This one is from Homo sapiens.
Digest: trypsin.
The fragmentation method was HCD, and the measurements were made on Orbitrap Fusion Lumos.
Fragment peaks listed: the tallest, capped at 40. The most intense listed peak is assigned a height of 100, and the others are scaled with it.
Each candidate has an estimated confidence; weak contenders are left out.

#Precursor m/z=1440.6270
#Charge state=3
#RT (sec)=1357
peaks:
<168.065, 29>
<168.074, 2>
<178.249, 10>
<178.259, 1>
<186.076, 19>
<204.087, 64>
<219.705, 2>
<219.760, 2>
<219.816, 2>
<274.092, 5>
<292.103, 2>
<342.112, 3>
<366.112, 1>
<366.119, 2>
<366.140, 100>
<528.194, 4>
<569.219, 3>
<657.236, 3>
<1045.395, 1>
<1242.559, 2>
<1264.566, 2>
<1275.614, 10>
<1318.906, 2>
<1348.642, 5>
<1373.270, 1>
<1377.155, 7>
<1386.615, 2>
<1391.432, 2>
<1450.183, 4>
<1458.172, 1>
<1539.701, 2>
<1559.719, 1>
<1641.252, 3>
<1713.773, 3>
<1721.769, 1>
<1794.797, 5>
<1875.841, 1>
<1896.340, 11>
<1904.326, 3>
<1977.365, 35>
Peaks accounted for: no ion series assigned
Proposed peptide: not identified
Observed mass: 4318.859 Da